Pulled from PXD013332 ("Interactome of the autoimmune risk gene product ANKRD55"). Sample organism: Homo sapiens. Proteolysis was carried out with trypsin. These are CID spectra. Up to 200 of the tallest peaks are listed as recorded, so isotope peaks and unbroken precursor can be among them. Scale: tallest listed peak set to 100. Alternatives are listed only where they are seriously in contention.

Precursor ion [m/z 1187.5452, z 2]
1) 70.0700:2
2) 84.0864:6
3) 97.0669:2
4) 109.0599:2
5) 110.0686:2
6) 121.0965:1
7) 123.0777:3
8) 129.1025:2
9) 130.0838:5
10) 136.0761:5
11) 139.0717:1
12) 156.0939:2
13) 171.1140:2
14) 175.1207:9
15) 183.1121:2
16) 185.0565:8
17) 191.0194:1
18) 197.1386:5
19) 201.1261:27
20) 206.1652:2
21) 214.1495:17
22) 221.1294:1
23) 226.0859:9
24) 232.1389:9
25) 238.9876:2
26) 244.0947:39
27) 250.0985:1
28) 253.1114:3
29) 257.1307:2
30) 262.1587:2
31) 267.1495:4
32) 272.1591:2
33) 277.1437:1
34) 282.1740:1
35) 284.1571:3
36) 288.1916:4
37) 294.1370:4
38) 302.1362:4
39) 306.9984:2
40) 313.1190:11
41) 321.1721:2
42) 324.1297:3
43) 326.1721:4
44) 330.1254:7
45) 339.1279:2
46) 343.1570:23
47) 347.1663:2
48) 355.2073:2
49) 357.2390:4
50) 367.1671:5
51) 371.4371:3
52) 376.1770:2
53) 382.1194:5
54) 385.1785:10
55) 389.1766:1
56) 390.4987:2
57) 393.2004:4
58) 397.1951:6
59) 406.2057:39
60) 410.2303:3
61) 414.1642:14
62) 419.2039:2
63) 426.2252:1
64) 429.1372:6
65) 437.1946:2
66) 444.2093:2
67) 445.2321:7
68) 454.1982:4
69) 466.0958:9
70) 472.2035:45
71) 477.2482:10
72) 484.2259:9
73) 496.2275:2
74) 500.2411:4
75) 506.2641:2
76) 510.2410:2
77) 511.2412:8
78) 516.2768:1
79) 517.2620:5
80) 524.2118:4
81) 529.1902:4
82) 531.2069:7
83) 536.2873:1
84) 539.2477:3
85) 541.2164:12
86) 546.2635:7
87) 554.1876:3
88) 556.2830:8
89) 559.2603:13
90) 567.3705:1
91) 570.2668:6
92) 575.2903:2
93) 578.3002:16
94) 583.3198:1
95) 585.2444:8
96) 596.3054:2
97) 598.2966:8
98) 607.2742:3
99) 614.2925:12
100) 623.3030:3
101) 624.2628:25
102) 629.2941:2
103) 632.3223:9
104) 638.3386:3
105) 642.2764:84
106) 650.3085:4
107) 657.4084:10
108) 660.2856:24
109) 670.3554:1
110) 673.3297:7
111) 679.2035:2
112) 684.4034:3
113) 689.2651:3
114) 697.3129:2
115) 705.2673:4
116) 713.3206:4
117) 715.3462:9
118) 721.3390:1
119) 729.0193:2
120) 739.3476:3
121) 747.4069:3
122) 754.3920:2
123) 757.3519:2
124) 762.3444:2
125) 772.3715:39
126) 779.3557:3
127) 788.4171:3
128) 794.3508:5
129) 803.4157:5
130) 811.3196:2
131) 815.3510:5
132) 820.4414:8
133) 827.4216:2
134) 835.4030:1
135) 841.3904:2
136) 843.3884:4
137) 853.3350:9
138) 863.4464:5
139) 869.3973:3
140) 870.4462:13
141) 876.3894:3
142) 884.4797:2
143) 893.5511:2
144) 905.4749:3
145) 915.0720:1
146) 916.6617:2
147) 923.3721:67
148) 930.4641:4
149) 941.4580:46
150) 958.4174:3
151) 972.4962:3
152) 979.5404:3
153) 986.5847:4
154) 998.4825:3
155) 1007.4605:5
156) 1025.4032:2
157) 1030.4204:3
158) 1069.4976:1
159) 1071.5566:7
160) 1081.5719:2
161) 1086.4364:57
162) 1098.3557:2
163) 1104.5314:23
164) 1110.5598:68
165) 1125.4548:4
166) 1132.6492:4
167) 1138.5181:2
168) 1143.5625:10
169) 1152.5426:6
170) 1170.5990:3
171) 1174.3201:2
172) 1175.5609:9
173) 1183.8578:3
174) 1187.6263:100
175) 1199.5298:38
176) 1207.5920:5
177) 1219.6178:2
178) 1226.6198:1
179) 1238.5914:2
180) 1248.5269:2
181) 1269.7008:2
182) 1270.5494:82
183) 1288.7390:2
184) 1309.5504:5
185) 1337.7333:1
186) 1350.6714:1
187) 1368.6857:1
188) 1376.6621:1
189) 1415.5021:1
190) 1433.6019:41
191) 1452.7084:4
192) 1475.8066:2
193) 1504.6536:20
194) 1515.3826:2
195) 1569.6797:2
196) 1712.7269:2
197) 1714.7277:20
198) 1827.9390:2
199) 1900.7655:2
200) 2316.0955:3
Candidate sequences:
* DINESTPLAYALYC(triox)GHTAC(cam)VK (highly likely)
PTMs: trioxidation on C14 and carbamidomethylation on C19; Cleavages seen: 14 of 20; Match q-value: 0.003; Source protein: Ankyrin repeat domain-containing protein 55 (ANKRD55, Q3KP44); Position in protein: 295-315
Ions assigned: 406.2057: y3, 477.2482: y4, 578.3002: y5, 715.3462: y6, 772.3715: y7, 923.3721: y8, 1086.4364: y9, 1199.5298: y10, 1270.5494: y11, 1433.6019: y12, 1504.6536: y13, 343.1570: b3, 472.2035: b4, 660.2856: b6, 941.4580: b9, 1104.5314: b10, 1175.5609: b11, 129.1025: y1-H2O, 130.0838: y1-NH3, 1007.4605: y18-H2O²⁺, 454.1982: b4-H2O, 541.2164: b5-H2O, 642.2764: b6-H2O, 201.1261: a2, 444.2093: a4, 244.0947: internal-NE, 110.0686: imm. H, 136.0761: imm. Y